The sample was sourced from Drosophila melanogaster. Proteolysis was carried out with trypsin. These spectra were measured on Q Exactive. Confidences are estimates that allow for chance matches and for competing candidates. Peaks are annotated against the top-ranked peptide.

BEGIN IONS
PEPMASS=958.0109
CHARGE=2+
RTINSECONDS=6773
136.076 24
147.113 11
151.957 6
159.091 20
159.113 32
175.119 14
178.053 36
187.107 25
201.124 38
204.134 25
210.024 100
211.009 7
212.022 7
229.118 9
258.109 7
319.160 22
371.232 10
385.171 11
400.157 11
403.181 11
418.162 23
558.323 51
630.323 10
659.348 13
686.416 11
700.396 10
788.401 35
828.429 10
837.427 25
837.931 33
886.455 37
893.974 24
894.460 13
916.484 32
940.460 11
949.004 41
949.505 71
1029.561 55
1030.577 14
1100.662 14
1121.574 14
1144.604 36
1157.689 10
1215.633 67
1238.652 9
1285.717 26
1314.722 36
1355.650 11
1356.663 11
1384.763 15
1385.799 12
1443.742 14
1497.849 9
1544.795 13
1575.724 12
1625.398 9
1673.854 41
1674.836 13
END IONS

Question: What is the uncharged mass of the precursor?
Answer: Subtract 1.00728 from the m/z and multiply the result by 2: 1914.007 Da.

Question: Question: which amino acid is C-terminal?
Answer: Arginine, R.

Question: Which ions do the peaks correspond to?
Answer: 175.119 is y1, 659.348 is y5, 788.401 is y6, 916.484 is y7, 1029.561 is y8, 1144.604 is y9, 1215.633 is y10, 1314.722 is y11, 1443.742 is y12, 1544.795 is y13, 1673.854 is y14, 837.427 is y14^2, 893.974 is y15^2, 371.232 is b3, 700.396 is b6, 886.455 is b8, 1384.763 is b12, 1497.849 is b13, 828.429 is y14-H2O^2, 1238.652 is b11-H2O, 949.004 is precursor-H2O^2, 949.505 is precursor-NH3^2, 201.124 is internal EV-CO, 229.118 is internal EV, 258.109 is internal EQ, 837.931 is y14^2 13C

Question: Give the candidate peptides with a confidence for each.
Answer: KIETEVADLKEQLNER
Probability correct: 99%

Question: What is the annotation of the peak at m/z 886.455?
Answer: The peak at m/z 886.455 is the ion b8, which here means the first 8 residues (KIETEVAD), charge 1+.

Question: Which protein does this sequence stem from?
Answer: Myosin heavy chain, non-muscle (zip, Q99323), residues 1143 to 1158 (other genes whose proteins hold it: 1).